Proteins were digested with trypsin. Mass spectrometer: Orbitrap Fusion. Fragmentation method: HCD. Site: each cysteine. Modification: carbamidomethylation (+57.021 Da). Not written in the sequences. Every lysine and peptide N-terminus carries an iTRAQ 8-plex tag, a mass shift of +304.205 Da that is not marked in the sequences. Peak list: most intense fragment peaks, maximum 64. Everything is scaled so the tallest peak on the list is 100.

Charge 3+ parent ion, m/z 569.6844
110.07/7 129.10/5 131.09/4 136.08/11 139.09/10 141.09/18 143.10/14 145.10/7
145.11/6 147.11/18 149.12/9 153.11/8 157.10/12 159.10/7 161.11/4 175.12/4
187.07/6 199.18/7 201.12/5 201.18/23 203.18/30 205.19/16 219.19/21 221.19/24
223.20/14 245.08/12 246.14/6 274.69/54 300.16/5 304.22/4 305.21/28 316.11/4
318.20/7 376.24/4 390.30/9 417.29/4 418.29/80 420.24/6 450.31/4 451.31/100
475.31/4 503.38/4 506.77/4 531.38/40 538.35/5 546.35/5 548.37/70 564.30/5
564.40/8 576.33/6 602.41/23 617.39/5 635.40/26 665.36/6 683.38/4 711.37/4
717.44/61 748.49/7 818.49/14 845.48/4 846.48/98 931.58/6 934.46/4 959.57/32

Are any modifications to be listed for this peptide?
Negative.

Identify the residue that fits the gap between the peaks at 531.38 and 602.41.
Here the gap is 71.03, a match for alanine (A) with its residue mass of 71.04.

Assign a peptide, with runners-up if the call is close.
LLADELISPK
Confidence in the match: 99%

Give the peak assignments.
187.07 int AD, 201.12 int IS, 245.08 int DE, 274.69 y2^2, 300.16 int LAD, 316.11 int ADE, 318.20 y3^2, 390.30 a1, 418.29 b1, 451.31 y1, 503.38 a2, 531.38 b2, 548.37 y2, 602.41 b3, 617.39 y3-H2O, 635.40 y3, 717.44 b4, 748.49 y4, 818.49 a5, 846.48 b5, 959.57 b6

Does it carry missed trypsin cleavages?
There are none.

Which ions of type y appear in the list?
y1, y2, y3 and y4.

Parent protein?
Phosphorylase b kinase regulatory subunit (A0A8D1KB39), residues 554 to 563 (shared; other genes: 5).

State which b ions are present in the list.
b1, b2, b3, b4, b5 and b6.